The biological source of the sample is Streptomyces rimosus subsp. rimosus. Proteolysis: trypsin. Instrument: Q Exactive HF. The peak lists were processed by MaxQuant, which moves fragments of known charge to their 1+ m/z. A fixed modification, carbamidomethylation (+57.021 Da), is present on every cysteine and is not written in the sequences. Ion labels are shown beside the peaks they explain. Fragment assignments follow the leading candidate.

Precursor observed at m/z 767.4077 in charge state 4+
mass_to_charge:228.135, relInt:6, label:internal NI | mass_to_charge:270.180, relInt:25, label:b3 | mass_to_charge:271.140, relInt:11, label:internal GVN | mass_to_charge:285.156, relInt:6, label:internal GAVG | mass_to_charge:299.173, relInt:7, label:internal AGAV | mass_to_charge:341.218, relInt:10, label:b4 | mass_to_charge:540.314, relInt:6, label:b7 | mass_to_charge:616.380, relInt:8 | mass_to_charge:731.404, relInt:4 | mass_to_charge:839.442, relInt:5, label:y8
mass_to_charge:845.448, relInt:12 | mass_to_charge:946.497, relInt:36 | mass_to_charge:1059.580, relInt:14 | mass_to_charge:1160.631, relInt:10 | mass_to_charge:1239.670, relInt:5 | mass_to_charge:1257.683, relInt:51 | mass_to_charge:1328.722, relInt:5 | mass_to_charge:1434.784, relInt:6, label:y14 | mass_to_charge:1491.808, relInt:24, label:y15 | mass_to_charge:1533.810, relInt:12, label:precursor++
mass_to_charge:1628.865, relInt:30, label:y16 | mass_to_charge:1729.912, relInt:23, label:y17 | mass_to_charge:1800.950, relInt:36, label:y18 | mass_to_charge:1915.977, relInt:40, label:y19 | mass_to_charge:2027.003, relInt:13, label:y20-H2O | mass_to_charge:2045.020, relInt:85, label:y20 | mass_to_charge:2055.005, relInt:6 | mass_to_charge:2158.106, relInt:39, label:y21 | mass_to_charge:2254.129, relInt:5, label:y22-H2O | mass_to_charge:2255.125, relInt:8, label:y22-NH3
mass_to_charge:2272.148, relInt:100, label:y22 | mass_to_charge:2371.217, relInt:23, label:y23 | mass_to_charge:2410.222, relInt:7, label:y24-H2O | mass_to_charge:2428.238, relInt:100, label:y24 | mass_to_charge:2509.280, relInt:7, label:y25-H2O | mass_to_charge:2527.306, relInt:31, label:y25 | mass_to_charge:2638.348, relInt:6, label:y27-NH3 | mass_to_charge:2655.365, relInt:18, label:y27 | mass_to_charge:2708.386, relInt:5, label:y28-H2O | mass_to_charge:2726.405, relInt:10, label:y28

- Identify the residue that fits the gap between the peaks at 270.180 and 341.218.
  The gap is 71.038, which matches alanine (A), residue mass 71.037.

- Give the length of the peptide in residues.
  Number of residues: 32.

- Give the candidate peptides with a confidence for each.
  GVLAAGAVGVNIEDATHGGTAPLRPAPEQAAR
Posterior probability: 99%

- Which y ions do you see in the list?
  y8, y14, y15, y16, y17, y18, y19, y20, y21, y22, y23, y24, y25, y27 and y28.

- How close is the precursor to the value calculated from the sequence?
  Taking 767.4074 as the calculated m/z, the error equals +0.3 ppm.